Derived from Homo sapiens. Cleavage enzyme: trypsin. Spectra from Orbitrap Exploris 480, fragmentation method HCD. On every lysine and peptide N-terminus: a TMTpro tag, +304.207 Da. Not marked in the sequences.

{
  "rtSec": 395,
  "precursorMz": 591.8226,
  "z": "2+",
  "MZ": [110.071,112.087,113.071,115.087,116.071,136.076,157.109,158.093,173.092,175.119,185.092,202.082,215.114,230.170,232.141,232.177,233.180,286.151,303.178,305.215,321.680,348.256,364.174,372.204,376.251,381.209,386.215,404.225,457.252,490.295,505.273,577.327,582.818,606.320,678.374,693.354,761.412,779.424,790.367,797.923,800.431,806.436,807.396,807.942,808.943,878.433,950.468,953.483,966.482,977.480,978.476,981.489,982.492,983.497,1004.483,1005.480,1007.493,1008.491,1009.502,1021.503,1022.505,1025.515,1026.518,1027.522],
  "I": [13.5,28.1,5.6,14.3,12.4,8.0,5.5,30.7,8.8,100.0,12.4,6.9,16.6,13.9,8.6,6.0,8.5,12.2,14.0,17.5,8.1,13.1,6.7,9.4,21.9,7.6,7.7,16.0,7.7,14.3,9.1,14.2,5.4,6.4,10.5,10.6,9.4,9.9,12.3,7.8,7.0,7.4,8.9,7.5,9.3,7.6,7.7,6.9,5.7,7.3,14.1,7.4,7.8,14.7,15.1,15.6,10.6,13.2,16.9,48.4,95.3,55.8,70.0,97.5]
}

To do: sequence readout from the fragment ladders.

The precursor sits at m/z 591.8226 with charge 2+, so the neutral mass is 1181.631 Da.

With water plus a proton (19.018) as the starting point, the y ladder from the C-terminus reads:
y1 175.119: +156.101 = R
y2 232.141: +57.022 = G
y3 303.178: +71.037 = A
y4 404.225: +101.047 = T
y5 505.273: +101.048 = T
y6 606.320: +101.047 = T
y7 693.354: +87.034 = S
y8 807.396: +114.042 = N
Last y ion to MH+: 375.24 = A with the terminal +304.21

b series, read from the N-terminus, starting from a proton (1.007):
b1 376.251: +375.244 = A with the terminal +304.21
b2 490.295: +114.044 = N
b3 577.327: +87.032 = S
b4 678.374: +101.047 = T
b5 779.424: +101.050 = T

The peptide matched here is ANSTTTAGR; its mass is calculated as 1181.633 Da.

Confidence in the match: 99%
Peak labels: 112.087 -> imm R-NH3, 157.109 -> y1-H2O, 158.093 -> y1-NH3, 175.119 -> y1, 215.114 -> y2-NH3, 232.141 -> y2, 286.151 -> y3-NH3, 303.178 -> y3, 305.215 -> cleaved tag, 348.256 -> a1, 376.251 -> b1, 386.215 -> y4-H2O, 404.225 -> y4, 490.295 -> b2, 505.273 -> y5, 577.327 -> b3, 582.818 -> precursor-H2O^2+, 606.320 -> y6, 678.374 -> b4, 693.354 -> y7, 761.412 -> b5-H2O, 779.424 -> b5, 790.367 -> y8-NH3, 807.396 -> y8